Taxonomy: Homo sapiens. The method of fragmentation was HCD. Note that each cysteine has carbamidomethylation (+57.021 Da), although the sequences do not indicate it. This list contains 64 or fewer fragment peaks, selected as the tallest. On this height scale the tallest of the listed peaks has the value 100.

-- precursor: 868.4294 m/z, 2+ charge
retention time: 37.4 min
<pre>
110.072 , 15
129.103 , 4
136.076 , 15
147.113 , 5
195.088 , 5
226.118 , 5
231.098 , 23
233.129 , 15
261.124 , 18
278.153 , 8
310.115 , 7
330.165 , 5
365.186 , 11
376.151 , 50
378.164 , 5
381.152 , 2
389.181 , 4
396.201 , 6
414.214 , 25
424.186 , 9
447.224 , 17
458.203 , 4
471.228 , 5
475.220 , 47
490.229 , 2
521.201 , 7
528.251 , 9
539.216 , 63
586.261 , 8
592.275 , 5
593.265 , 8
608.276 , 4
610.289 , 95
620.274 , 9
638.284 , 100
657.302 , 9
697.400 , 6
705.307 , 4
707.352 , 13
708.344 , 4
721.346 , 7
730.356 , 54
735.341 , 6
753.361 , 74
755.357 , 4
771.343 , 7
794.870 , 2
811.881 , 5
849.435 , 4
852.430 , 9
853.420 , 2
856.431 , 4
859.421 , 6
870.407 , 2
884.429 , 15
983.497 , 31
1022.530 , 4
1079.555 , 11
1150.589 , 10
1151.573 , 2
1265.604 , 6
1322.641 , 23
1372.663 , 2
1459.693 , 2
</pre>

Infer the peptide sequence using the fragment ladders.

Precursor: m/z 868.4294; charge: 2+; neutral mass: 1734.844 Da.

For the y series, read from the C-terminus and start from water plus a proton (19.018):
y1 147.113: +128.095 = K
y2 278.153: +131.040 = M
y3 365.186: +87.033 = S
y4 528.251: +163.065 = Y
y6 753.361: +225.110 = maybe P + Q; order not shown
y7 852.430: +99.069 = V
y9 1022.530: +170.100 = maybe A + V, or G + L/I; order not shown
y10 1079.555: +57.025 = G
y11 1150.589: +71.034 = A
y12 1265.604: +115.015 = D
y13 1322.641: +57.037 = G
y14 1459.693: +137.052 = H
Remainder from the last y ion to MH+: 276.16 = maybe L/I + Y; order not shown

b ions, from the N-terminus, starting at a proton (1.007):
b? 414.214: +413.207 = an unread stretch
b? 471.228: +57.014 = G
b? 586.261: +115.033 = D
b? 657.302: +71.041 = A
b? 771.343: +114.041 = a mass that would fit N, or G + G
b? 884.429: +113.086 = L/I
b? 983.497: +99.068 = V

Joining the ladders at b 771.343 and y 1022.530: 57.01 = G

What the steps support is (276.16 Da)HGDAGGLV(225.110 Da)YSMK; they leave the rest open. L is written for L/I.

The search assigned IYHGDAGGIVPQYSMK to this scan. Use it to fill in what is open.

IY accounts for the 276.16 gap (calc. 276.147).
PQ accounts for the 225.110 gap (calc. 225.111).
Whole peptide: calculated 1734.840 Da, measured 1734.844.

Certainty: 0.99
Assigned peaks: 147.113 = y1, 278.153 = y2, 365.186 = y3, 528.251 = y4, 753.361 = y6, 852.430 = y7, 1022.530 = y9, 1079.555 = y10, 1150.589 = y11, 1265.604 = y12, 1322.641 = y13, 1459.693 = y14, 730.356 = y14++, 811.881 = y15++, 414.214 = b3, 471.228 = b4, 586.261 = b5, 657.302 = b6, 771.343 = b8, 884.429 = b9, 983.497 = b10, 129.103 = y1-H2O, 261.124 = y2-NH3, 735.341 = y6-H2O, 396.201 = b3-H2O, 721.346 = b14-NH3++, 856.431 = a9, 859.421 = p-H2O++, 195.088 = int. HG, 226.118 = int. PQ, 310.115 = int. HGD, 381.152 = int. HGDA, 389.181 = int. PQY, 110.072 = Imm-H, 136.076 = Imm-Y